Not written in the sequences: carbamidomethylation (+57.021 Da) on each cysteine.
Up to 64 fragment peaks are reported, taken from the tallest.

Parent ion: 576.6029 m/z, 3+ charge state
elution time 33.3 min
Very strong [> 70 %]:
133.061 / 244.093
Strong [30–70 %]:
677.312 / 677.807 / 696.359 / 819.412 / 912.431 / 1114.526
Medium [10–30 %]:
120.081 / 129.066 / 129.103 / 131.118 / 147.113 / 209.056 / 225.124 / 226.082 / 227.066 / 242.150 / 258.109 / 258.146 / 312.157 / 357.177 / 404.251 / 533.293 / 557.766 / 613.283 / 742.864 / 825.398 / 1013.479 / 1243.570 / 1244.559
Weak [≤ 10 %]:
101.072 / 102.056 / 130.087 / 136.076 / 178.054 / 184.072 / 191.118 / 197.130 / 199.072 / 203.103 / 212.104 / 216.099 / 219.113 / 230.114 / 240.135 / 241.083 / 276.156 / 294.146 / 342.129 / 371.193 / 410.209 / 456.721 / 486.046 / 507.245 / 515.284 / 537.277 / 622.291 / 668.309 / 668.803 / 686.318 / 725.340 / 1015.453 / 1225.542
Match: DQIQETTSEYEKEK [0.99]
Formula: C72H114N18O31
Explained intensity: 66%
Bond coverage: 12 of 13
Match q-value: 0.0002
Precursor neutral mass: 1726.787 Da
Order not fixed by the main ion series: D1-Q2
Fragment ions:
* 147.11 = y1
* 276.16 = y2
* 404.25 = y3
* 533.29 = y4
* 696.36 = y5
* 825.40 = y6
* 912.43 = y7
* 456.72 = y7 2+
* 1013.48 = y8
* 507.25 = y8 2+
* 1114.53 = y9
* 557.77 = y9 2+
* 1243.57 = y10
* 622.29 = y10 2+
* 686.32 = y11 2+
* 742.86 = y12 2+
* 244.09 = b2
* 357.18 = b3
* 129.10 = y1-H2O
* 130.09 = y1-NH3
* 258.15 = y2-H2O
* 515.28 = y4-H2O
* 613.28 = y10-H2O 2+
* 677.31 = y11-H2O 2+
* 677.81 = y11-NH3 2+
* 226.08 = b2-H2O
* 227.07 = b2-NH3
* 216.10 = a2
* 203.10 = TT internal
* 230.11 = QE-CO internal
* 242.15 = QI internal
* 258.11 = QE internal
* 371.19 = IQE internal
* 101.07 = Imm-Q
* 102.06 = Imm-E
* 136.08 = Imm-Y

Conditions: The digesting enzyme was trypsin. Instrument: Q Exactive; fragmentation: HCD.